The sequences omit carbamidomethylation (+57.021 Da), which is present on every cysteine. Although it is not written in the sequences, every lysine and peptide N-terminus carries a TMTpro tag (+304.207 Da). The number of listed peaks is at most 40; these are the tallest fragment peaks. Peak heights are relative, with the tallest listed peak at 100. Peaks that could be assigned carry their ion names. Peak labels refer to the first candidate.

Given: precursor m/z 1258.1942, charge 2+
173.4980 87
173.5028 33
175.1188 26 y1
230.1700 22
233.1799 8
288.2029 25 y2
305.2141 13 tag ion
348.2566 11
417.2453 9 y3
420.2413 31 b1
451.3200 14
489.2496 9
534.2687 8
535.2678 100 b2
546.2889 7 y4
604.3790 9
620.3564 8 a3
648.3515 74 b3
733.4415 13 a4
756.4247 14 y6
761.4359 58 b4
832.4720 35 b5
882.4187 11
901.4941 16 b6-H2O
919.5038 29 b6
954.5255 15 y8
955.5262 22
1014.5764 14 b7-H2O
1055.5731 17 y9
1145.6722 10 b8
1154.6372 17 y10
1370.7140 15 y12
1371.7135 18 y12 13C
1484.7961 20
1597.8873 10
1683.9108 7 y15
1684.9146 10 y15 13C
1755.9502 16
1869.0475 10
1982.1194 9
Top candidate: DDLIASILSEVTPTPLEELR (prob. 0.99)
Modifications: only the fixed ones; Molecular formula: C105[13C]7H188N24[15N]2O38; Precursor error: -0.6 ppm; Backbone bonds with an ion: 15 of 19; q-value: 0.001; Protein's organism: Rattus norvegicus; Observed mass: 2514.374 Da

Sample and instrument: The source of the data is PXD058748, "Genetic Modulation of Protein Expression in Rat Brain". The specimen is from Rattus norvegicus. The sample: material: whole brain. The peptides come from proteins digested with trypsin. For these measurements the instrument was Orbitrap Fusion and fragmentation was done by HCD.